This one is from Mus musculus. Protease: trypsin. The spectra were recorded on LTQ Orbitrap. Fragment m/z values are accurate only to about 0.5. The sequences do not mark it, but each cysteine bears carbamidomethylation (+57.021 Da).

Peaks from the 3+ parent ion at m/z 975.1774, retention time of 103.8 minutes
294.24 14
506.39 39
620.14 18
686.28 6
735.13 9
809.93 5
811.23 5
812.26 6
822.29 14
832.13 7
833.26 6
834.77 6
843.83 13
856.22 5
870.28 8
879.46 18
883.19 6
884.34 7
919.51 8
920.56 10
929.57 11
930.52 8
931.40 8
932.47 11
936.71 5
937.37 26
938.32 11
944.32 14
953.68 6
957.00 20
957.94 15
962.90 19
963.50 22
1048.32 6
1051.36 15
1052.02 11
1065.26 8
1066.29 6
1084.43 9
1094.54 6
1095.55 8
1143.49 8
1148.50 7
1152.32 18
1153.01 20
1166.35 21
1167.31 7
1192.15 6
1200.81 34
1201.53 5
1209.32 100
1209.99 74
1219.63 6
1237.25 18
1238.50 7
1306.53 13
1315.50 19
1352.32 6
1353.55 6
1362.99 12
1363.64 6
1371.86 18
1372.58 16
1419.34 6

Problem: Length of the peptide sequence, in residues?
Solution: Number of residues: 26.

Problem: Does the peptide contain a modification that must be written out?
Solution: Modified: yes (a heavy SILAC label on K1 and a heavy SILAC label on R26).

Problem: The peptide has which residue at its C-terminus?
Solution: Residue: arginine (R).

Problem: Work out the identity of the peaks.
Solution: 294.24 is y2; 506.39 is y4; 620.14 is y5; 735.13 is y6; 822.29 is y7; 937.37 is y8; 1065.26 is y9; 1166.35 is y10; 1237.25 is y11; 953.68 is y17²⁺; 1238.50 is y22²⁺; 919.51 is b8; 843.83 is b15²⁺; 879.46 is b16²⁺; 1051.36 is b19²⁺; 1095.55 is b20²⁺; 1153.01 is b21²⁺; 1209.32 is b22²⁺; 1315.50 is b24²⁺; 1372.58 is b25²⁺; 1048.32 is y9-NH3; 1148.50 is y10-H2O; 1143.49 is b21-H2O²⁺; 1200.81 is b22-H2O²⁺; 1306.53 is b24-H2O²⁺; 1362.99 is b25-H2O²⁺; 938.32 is y8 M+1; 1066.29 is y9 M+1; 1167.31 is y10 M+1

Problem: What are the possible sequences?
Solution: K[+6.0201]PSETQELVQQVLSLATQDSDNPDLR[+6.0201] (confidence 0.99)